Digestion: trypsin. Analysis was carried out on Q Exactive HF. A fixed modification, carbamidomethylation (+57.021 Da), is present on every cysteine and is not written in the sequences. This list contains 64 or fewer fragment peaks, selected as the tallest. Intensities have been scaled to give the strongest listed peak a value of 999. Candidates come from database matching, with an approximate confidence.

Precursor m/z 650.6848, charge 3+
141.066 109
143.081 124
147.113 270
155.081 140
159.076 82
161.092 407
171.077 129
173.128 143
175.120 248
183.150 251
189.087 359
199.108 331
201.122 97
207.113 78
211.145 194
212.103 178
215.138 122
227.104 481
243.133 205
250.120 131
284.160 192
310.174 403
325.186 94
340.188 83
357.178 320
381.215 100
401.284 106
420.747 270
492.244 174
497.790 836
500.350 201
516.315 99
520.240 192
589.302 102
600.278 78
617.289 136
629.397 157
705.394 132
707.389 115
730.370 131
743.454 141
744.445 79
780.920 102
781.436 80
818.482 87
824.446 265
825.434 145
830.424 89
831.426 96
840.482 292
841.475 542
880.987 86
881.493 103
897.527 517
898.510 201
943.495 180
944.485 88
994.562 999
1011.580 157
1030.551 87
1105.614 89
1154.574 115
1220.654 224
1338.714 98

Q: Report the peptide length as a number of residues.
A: Residues: 17.

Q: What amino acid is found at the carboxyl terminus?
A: R = arginine.

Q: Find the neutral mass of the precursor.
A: 1949.033 Da, obtained as 3 × (m/z − 1.00728).

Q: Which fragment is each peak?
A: 155.081 [PG internal] | 175.120 [y1] | 183.150 [PI-CO internal] | 211.145 [PI internal] | 212.103 [PN internal] | 215.138 [a2] | 243.133 [b2] | 340.188 [IPE internal] | 357.178 [b3] | 401.284 [y3] | 420.747 [y7²⁺] | 492.244 [a4] | 497.790 [y9²⁺] | 500.350 [y4] | 520.240 [b4] | 600.278 [b5-NH3] | 617.289 [b5] | 629.397 [y5] | 707.389 [y13-NH3²⁺] | 730.370 [b6] | 743.454 [y6] | 840.482 [y7] | 897.527 [y8] | 994.562 [y9] | 1105.614 [y10-H2O] | 1220.654 [y11]

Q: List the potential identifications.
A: LENYPIPEPGPNEVLLR [0.99]

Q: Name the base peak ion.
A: m/z 994.562 is identified as y9, representing the last 9 residues (PGPNEVLLR), charge 1+.

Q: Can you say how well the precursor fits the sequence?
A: The calculated value is m/z 650.6826, and the resulting error is +3.5 ppm.